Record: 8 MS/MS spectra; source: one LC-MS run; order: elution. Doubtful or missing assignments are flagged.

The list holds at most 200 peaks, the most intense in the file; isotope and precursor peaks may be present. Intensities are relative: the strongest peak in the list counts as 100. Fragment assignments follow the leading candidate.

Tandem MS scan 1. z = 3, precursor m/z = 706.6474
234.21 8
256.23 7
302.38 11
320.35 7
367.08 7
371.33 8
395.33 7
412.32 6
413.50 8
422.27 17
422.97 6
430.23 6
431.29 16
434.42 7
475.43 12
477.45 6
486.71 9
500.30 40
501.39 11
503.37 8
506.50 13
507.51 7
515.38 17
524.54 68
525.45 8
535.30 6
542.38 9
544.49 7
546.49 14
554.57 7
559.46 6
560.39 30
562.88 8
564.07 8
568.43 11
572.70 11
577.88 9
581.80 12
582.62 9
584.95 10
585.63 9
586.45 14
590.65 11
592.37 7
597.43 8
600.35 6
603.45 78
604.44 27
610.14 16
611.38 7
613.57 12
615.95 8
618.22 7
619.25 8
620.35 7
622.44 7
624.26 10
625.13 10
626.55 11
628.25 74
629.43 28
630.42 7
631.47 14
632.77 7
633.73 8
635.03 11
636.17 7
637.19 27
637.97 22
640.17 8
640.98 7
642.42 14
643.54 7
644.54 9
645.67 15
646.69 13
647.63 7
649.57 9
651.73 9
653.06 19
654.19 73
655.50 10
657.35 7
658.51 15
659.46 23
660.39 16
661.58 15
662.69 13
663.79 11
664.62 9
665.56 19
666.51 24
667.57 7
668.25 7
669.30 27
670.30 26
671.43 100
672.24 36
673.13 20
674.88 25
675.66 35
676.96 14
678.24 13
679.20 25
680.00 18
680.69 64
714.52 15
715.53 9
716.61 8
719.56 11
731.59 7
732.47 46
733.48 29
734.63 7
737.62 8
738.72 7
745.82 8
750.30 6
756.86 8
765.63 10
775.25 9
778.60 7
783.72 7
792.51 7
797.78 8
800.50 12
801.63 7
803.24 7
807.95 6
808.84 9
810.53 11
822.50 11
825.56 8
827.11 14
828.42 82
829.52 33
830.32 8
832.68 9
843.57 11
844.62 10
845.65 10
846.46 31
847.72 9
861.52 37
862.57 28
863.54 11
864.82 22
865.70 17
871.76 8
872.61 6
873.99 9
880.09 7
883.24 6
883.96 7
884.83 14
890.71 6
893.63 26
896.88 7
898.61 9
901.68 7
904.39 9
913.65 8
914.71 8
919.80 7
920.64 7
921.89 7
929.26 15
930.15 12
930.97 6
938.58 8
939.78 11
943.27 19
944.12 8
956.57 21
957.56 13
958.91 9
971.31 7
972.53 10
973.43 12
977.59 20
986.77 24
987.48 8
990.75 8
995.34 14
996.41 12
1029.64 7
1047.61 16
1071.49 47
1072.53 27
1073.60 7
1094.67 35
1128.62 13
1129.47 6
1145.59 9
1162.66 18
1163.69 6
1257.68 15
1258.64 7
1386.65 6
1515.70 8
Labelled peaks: y_2 +SK 234.21 | y_5 +GRV 546.49 | y_6 +G 603.45 | y_7 +E 732.47 | y_8 +E 861.52 | y_10 +GE 1047.61 | y_10^2 524.54 | y_11 +D 1162.66 | y_11^2 581.80 | y_14^2 +AEQ 745.82 | b_3 +(+27.99)-GRE 371.33 | b_4 +E 500.30 | b_5 +Q 628.25 | b_7 +AE 828.42 | b_8 +Q 956.57 | b_9 +D 1071.49 | b_10 +G 1128.62 | b_12 +EE 1386.65 | b_13 +E 1515.70 | b_16^2 +GGR 893.63 | b_18^2 +VS 986.77 | a_5 600.35 | b_4+i 501.39 | y_6+i 604.44 | b_7+i 829.52 | b_8+i 957.56 | b_9+i 1072.53 | b_10+i 1129.47 | y_11+i 1163.69
Top hit: (+27.99)-GREEQAEQDGEEEGGRVSK (confidence 80%)

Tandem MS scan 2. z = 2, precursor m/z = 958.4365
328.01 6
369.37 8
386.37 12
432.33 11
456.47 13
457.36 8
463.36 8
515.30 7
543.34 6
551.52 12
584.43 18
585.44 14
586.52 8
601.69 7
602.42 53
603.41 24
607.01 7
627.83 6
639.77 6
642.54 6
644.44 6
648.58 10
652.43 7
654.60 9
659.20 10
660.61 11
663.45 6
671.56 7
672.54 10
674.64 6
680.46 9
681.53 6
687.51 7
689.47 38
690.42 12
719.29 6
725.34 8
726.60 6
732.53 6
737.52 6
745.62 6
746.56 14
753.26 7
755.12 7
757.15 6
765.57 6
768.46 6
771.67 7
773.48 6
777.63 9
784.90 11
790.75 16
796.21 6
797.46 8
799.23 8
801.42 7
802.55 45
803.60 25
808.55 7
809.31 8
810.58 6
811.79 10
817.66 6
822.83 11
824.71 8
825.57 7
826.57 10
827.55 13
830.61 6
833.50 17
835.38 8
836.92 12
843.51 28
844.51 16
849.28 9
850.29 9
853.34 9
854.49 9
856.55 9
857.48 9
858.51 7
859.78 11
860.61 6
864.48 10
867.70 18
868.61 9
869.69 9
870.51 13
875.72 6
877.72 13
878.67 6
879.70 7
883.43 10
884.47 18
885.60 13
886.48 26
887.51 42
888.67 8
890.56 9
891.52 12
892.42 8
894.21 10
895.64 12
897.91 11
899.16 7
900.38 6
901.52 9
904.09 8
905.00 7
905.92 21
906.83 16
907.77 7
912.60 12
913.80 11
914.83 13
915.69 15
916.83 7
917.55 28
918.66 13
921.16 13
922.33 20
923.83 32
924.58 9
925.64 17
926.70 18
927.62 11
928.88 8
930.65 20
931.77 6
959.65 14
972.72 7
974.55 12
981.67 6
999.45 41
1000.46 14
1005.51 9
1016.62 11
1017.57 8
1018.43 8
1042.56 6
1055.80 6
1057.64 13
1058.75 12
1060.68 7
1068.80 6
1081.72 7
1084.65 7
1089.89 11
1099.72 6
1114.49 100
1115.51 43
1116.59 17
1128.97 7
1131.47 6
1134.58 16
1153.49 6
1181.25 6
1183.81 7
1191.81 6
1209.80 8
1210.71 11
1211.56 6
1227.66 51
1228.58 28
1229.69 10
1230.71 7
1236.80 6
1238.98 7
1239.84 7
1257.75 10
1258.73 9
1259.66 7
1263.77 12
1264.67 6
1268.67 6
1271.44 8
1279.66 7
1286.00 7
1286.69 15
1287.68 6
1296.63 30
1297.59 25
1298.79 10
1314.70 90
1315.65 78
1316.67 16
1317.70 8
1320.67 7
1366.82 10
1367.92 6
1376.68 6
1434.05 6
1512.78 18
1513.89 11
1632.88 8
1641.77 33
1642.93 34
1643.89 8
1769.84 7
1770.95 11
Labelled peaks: y_5 602.42 | y_6 +S 689.47 | y_7 +L 802.55 | y_8 +D 917.55 | y_14^2 833.50 | b_6 680.46 | b_7 +F 827.55 | b_8 +D(+57.02) 999.45 | b_9 +D 1114.49 | b_10 +L 1227.66 | b_11 +S 1314.70 | b_13 +PT 1512.78 | b_14 +E 1641.77 | b_15 +Q 1769.84 | y_5-H2O 584.43 | b_6-NH3 663.45 | b_7-NH3 810.58 | b_11-H2O 1296.63 | a_6 652.43 | y_5+i 603.41 | y_6+i 690.42 | y_7+i 803.60 | y_8+i 918.66 | b_8+i 1000.46 | b_9+i 1115.51 | b_10+i 1228.58 | b_11+i 1315.65 | b_13+i 1513.89 | b_14+i 1642.93
Top hit: SYSGREFD(+57.02)DLSPTEQK (confidence 75%); else SYSGRE(+57.02)FDDLSPTEQK (confidence 10%)

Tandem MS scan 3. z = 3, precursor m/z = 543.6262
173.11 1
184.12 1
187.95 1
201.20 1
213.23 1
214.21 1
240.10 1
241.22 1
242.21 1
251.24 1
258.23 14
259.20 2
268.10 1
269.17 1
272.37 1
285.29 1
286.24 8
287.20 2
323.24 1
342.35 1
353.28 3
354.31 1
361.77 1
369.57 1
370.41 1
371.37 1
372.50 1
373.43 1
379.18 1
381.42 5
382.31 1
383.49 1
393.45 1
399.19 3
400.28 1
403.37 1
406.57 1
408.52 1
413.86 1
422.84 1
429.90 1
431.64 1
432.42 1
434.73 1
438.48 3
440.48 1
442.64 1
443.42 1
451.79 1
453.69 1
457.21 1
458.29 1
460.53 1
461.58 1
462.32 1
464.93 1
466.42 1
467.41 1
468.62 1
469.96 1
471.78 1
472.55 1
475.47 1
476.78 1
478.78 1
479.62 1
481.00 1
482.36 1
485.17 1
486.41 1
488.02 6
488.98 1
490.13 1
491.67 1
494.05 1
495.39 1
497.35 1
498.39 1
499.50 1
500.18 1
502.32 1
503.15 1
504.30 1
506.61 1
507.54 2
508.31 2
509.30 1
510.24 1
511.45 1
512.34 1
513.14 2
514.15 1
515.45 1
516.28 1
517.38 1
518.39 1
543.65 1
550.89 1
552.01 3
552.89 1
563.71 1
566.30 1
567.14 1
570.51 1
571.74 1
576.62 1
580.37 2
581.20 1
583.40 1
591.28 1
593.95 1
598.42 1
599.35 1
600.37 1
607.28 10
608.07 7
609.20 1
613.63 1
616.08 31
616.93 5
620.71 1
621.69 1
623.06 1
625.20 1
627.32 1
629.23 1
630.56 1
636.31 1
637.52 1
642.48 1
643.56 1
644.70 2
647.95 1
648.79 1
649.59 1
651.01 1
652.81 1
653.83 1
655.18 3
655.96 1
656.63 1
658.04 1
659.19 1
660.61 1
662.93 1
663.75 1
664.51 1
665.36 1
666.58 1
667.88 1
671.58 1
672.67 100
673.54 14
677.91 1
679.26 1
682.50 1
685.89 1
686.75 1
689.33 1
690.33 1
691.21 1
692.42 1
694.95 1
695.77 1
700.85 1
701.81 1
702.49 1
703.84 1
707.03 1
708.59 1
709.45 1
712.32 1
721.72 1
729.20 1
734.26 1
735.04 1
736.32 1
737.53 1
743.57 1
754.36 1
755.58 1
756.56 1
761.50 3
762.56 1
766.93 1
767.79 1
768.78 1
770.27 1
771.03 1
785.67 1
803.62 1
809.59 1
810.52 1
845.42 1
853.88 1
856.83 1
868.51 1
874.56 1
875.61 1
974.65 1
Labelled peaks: y_6 761.50 | y_7^2 +N 438.48 | y_8^2 +V 488.02 | y_9^2 +Q 552.01 | y_10^2 +Q 616.08 | y_11^2 +L 672.67 | b_2 +(+57.02)-DL 286.24 | b_3 +L 399.19 | b_5 +QQ 655.18 | a_2 or y_2-H2O 258.23 | y_10-H2O^2 or y_10-NH3^2 607.28 | b_3+i 400.28 | y_6+i 762.56
Top hit: (+57.02)-DLLQQVNPPKYEK (confidence 45%); else D(+57.02)LLQQVNPPKYEK (confidence 25%)

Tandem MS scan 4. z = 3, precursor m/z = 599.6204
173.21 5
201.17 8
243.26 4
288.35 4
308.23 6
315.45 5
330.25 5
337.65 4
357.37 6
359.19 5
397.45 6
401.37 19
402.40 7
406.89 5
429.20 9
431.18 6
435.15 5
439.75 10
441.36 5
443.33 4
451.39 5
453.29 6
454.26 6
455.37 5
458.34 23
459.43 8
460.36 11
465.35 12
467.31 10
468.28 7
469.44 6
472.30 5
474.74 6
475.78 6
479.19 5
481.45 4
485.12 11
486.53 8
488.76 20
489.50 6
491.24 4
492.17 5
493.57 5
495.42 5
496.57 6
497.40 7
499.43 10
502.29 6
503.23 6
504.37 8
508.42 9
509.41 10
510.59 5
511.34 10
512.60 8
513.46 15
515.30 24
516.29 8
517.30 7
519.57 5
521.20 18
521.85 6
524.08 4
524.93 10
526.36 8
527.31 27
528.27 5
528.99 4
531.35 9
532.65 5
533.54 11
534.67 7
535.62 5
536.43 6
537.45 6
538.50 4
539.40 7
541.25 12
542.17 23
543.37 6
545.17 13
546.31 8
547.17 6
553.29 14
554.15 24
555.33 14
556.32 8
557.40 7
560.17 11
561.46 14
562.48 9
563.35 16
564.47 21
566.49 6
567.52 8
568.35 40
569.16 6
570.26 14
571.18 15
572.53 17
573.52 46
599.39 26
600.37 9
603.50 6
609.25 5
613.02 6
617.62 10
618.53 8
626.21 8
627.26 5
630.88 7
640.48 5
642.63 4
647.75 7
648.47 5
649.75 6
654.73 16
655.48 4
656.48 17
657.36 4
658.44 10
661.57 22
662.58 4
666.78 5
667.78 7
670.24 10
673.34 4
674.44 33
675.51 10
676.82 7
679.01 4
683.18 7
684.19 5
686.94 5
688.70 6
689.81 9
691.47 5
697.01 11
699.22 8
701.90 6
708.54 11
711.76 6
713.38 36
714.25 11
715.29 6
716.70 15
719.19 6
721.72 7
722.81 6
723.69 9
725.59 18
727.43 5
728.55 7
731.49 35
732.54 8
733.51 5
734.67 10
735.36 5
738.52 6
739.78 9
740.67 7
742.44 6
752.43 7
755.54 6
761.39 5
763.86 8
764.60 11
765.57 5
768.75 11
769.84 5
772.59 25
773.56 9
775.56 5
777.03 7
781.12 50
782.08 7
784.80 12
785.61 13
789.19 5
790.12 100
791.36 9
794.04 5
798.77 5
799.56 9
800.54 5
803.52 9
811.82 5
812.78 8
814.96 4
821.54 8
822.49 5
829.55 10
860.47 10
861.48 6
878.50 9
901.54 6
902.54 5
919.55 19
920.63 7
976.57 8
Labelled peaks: y_3 +PER 401.37 | y_4 +D(+57.02) 573.52 | y_5 +T 674.44 | y_6 +G 731.49 | y_7 +F 878.50 | y_7^2 439.75 | y_8^2 +F 513.46 | y_12^2 734.67 | b_3 +TVE 330.25 | b_4 +Q 458.34 | b_6 +SL 658.44 | b_7 +N 772.59 | b_8 +F 919.55 | b_8^2 460.36 | b_12^2 699.22 | y_5-H2O 656.48 | y_13-H2O^2 790.12 | y_3+i 402.40 | b_4+i 459.43 | y_5-H2O+i 657.36 | y_5+i 675.51 | y_6+i 732.54 | b_7+i 773.56 | b_8+i 920.63
Top hit: TVEQSLNFFGTD(+57.02)PER (confidence 60%); else TVEQSLNFFGTDPE(+57.02)R (confidence 15%)

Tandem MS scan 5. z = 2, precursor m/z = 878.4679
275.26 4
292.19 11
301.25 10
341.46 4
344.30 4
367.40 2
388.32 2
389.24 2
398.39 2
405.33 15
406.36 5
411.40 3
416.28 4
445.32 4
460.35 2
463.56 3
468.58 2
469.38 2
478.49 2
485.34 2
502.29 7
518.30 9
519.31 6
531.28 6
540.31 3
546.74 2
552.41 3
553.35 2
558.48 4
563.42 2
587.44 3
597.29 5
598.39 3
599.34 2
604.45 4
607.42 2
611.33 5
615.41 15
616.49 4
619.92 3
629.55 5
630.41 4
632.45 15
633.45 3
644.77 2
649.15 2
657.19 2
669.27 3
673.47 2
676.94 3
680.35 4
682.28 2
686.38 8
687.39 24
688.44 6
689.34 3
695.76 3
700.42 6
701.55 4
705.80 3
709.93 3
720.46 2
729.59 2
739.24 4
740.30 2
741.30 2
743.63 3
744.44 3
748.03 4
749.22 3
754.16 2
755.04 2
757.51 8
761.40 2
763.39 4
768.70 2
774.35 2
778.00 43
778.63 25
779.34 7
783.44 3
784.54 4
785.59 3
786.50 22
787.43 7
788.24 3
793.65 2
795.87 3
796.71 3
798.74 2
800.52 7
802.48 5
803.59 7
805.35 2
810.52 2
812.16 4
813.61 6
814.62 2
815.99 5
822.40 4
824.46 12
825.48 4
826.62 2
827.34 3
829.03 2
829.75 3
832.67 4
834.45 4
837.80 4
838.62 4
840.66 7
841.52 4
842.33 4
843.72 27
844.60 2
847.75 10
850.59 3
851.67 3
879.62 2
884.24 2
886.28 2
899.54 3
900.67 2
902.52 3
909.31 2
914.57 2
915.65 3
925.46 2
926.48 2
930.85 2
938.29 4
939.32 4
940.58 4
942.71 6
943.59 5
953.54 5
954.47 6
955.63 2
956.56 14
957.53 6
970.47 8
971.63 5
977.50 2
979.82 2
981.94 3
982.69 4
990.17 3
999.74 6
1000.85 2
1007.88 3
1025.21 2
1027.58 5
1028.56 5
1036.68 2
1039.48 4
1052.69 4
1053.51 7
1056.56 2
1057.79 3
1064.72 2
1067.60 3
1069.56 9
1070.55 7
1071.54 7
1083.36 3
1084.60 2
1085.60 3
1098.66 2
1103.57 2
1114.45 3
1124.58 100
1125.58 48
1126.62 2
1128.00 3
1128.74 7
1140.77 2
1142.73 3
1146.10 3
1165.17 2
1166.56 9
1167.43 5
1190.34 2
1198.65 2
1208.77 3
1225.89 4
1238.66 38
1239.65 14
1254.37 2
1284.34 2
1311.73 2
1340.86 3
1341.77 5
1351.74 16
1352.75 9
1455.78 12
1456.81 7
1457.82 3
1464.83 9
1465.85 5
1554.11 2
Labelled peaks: -
Top hit: unassigned

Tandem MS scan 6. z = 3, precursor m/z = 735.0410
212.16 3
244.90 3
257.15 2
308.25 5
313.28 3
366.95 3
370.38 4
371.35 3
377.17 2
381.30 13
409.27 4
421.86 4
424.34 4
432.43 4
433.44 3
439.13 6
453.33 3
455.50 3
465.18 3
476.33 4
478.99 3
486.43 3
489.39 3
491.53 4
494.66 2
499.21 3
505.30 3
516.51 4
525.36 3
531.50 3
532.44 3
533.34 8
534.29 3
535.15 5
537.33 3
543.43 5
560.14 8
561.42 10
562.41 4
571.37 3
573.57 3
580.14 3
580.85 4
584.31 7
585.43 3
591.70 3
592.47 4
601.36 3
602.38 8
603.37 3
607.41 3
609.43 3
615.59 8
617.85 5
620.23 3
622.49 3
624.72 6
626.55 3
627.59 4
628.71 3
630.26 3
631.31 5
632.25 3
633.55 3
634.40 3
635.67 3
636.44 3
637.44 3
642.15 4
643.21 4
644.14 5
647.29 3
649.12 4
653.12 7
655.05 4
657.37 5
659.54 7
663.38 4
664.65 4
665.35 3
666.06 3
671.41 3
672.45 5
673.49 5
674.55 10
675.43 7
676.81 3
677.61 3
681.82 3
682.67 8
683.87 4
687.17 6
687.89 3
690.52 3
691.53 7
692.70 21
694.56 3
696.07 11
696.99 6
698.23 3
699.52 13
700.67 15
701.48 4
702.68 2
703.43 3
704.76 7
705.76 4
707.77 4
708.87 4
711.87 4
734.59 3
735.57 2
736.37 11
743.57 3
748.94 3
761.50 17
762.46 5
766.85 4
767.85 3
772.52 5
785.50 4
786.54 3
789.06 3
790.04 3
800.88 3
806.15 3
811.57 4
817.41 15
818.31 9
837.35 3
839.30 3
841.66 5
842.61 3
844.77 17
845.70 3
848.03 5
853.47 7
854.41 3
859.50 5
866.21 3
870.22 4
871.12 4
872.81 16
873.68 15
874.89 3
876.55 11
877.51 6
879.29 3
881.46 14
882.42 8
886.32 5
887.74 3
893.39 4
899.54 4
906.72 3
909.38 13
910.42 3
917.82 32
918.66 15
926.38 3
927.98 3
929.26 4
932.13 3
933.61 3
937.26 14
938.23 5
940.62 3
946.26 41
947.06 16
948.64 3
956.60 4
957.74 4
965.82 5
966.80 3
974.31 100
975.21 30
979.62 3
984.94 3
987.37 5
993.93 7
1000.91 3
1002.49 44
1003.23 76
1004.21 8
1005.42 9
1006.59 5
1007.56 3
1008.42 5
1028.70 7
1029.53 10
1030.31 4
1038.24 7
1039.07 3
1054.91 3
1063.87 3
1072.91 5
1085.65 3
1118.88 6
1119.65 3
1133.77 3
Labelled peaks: y_4 561.42 | y_5 +L 674.55 | y_6 +S 761.50 | y_6^2 381.30 | y_7 +D 876.55 | y_8 +E 1005.42 | y_13^2 817.41 | y_15^2 +EQ 946.26 | y_16^2 +L 1002.49 | b_3 +AKL 313.28 | b_6 +EQT 671.41 | b_8 +LD 899.54 | b_9 +E(+57.02) 1085.65 | y_15-H2O^2 937.26 | y_14^2 or b_8-H2O 881.46 | y_4+i 562.41 | y_6+i 762.46 | y_7+i 877.51 | y_8+i 1006.59
Top hit: AKLEQTLDE(+57.02)LEDSLEREK (confidence 50%); else AKLEQTLD(+57.02)ELEDSLEREK (confidence 20%)

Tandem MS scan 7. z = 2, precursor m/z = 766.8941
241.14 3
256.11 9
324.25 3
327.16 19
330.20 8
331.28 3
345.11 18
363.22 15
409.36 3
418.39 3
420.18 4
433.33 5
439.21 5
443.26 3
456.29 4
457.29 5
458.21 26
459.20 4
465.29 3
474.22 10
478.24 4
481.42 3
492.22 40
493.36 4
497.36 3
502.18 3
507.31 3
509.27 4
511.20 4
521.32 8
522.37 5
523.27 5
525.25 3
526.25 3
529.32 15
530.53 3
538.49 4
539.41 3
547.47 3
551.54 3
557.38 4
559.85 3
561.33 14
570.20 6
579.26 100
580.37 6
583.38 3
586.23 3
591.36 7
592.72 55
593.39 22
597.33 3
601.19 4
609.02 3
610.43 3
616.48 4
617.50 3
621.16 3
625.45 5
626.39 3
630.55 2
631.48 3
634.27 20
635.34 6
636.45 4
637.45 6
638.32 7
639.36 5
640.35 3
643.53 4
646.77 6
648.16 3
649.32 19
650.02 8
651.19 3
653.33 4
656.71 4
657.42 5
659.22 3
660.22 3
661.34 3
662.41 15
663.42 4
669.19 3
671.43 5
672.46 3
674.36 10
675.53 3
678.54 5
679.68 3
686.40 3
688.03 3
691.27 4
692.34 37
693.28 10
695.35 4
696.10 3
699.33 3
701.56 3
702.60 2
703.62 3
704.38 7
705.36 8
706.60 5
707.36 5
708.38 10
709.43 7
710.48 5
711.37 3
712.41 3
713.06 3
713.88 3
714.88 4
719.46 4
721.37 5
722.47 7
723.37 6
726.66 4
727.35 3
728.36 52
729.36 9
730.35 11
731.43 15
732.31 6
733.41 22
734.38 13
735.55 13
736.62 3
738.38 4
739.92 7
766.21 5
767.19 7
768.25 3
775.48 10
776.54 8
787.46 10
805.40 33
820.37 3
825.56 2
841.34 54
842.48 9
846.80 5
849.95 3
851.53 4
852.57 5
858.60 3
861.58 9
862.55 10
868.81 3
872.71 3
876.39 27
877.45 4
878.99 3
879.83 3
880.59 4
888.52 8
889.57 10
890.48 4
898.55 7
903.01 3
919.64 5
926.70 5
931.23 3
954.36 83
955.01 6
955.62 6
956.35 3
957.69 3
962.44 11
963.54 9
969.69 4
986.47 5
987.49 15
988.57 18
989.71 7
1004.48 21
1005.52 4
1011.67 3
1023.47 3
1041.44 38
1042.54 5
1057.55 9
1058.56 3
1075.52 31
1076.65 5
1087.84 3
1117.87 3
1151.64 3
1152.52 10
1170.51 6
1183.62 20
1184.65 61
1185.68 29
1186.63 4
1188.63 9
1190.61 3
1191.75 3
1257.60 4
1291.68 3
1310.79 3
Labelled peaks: y_3 +SEK 363.22 | y_4 +E 492.22 | y_5 +S 579.26 | y_6 +L 692.34 | y_7 +L 805.40 | y_8 +A 876.39 | y_9 +Q 1004.48 | y_10 +A 1075.52 | y_11 +I 1188.63 | b_4 345.11 | b_5 +I 458.21 | b_6 +A 529.32 | b_8 +QA 728.36 | b_9 +L 841.34 | b_10 +L 954.36 | b_11 +S 1041.44 | b_13 +ES 1257.60 | y_4-H2O 474.22 | y_9-H2O 986.47 | y_9-NH3 987.49 | y_10-H2O 1057.55 | b_3-H2O 256.11 | b_4-H2O 327.16 | b_6-H2O 511.20 | b_11-H2O 1023.47 | b_12-H2O 1152.52 | y_6-H2O or y_13^2 674.36 | b_5+i 459.20 | y_4+i 493.36 | y_5+i 580.37 | y_6+i 693.28 | b_8+i 729.36 | b_9+i 842.48 | y_8+i 877.45 | y_9+i 1005.52 | b_11+i 1042.54 | y_10+i 1076.65
Top hit: (+27.99)-SASAIAQALLSESEK (confidence 90%)
Share of listed intensity explained: 43% | Order taken from the database: S1-A4, E14-K15

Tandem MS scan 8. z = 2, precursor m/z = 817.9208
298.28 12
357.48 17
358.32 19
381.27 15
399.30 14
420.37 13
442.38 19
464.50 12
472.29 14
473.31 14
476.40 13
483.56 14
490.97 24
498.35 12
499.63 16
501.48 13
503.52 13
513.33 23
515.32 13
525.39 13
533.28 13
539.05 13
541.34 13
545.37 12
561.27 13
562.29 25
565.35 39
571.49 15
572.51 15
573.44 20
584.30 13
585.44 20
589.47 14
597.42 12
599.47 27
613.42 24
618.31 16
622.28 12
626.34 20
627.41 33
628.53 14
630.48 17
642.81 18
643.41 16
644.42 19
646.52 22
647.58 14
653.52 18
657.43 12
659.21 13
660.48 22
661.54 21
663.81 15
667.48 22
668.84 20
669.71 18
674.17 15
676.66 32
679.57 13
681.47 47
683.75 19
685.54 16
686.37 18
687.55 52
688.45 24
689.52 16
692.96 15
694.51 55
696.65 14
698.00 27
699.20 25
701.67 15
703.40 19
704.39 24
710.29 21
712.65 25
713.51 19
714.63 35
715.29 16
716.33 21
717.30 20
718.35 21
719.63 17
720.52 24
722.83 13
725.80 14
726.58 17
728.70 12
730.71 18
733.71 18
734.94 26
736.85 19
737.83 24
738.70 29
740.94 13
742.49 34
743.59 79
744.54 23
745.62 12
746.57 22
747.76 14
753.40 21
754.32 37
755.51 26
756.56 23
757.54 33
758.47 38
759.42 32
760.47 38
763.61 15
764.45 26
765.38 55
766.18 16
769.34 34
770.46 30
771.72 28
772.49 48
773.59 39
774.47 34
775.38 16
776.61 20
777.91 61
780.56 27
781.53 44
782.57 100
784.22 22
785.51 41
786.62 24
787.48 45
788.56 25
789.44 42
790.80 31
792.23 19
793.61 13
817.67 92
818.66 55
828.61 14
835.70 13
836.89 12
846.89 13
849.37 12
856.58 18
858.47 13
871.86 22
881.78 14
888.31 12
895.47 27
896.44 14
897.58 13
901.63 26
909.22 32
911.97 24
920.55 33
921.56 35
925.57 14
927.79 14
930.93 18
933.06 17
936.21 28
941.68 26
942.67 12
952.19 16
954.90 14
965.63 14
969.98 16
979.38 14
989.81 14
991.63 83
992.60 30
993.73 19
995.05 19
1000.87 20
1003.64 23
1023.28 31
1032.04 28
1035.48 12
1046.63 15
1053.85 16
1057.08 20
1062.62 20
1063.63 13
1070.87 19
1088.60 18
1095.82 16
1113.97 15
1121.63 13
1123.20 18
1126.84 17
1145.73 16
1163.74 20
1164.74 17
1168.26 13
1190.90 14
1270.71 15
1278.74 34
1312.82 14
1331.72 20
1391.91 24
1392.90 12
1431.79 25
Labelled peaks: y_5 565.35 | y_6 +E 694.51 | y_8 +LI 920.55 | y_9 +A 991.63 | y_10 +A 1062.62 | y_11 +T 1163.74 | y_12 +D 1278.74 | y_13 +I 1391.91 | y_14^2 +Q 760.47 | b_4 472.29 | b_5 +T 573.44 | b_6 +A 644.42 | b_7 +A 715.29 | b_8 +L 828.61 | b_9 +I 941.68 | b_13 1431.79 | b_6-H2O 626.34 | b_6-NH3 627.41 | a_5 545.37 | b_6-NH3+i 628.53 | b_9+i 942.67 | y_9+i 992.60 | y_10+i 1063.63 | y_11+i 1164.74 | y_13+i 1392.90
Top hit: N(+0.98)QIDTAALIEM(+15.99)LTGK (confidence 60%); else NQ(+0.98)IDTAALIEM(+15.99)LTGK (confidence 35%)

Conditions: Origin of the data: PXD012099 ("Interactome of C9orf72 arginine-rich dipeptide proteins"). Sampled organism(s): Drosophila melanogaster. Peptides were generated by digestion with trypsin. The peptide ions were fragmented by CID; the mass spectrometer was LTQ Orbitrap Velos. Low-resolution MS/MS; allow 0.5 m/z on fragment masses.